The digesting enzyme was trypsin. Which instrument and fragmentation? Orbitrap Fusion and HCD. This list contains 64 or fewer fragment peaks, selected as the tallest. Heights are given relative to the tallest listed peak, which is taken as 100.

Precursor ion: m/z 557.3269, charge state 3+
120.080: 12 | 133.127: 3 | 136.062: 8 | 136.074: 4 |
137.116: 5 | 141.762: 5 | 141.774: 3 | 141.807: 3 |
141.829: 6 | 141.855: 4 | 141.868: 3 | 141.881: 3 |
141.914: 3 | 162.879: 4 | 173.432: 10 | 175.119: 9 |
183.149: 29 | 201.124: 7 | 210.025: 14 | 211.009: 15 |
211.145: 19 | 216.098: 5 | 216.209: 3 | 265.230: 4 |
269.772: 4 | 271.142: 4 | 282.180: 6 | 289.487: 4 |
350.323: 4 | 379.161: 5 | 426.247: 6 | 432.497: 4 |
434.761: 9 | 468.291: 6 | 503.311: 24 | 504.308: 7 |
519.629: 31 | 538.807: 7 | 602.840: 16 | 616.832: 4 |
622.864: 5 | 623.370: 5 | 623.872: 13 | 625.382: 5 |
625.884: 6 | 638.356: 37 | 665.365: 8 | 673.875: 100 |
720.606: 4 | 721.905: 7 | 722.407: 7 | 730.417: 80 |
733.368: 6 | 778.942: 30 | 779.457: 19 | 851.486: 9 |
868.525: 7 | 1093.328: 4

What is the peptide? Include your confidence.
LPLAAQAHPFRPPVR
Reliability: 99%

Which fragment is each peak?
  120.080 imm F
  175.119 y1
  183.149 a2
  211.145 b2
  271.142 AAQ internal
  282.180 PLA internal
  426.247 y7-17(2+)
  434.761 y7(2+)
  468.291 y4
  519.629 y14(3+)
  538.807 y9(2+)
  602.840 y10(2+)
  638.356 y11(2+)
  665.365 y12-17(2+)
  673.875 y12(2+)
  721.905 y13-17(2+)
  722.407 y13-17(2+)+i
  730.417 y13(2+)
  778.942 y14(2+)
  851.486 y7-17
  868.525 y7